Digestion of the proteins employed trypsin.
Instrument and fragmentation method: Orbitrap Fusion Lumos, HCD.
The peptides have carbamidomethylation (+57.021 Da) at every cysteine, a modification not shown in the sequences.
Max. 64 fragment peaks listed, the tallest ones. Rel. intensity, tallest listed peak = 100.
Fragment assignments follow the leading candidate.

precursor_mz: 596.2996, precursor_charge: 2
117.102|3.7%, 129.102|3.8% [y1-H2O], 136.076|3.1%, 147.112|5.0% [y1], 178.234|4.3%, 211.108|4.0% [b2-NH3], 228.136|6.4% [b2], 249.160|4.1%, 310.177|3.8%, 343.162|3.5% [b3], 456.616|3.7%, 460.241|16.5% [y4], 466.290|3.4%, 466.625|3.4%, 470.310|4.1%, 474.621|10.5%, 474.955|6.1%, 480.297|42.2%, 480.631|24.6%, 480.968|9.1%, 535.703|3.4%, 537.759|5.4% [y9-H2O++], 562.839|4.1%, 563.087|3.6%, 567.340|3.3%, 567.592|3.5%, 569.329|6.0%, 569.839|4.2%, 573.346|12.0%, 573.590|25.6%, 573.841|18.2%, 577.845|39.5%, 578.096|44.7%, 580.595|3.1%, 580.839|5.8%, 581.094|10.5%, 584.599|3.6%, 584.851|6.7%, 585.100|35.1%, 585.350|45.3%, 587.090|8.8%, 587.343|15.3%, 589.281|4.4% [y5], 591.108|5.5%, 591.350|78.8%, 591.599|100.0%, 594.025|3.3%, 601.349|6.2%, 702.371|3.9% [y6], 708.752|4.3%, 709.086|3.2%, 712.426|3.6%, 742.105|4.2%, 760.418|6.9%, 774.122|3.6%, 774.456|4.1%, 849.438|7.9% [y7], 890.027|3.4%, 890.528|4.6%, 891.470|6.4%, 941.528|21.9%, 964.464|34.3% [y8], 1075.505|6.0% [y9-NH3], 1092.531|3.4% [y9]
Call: VQDFLEPSEK (strong)
Formula: C53H82N12O19 | Explained intensity: 13% | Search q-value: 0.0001 | Residues the ladder does not order: P7-E9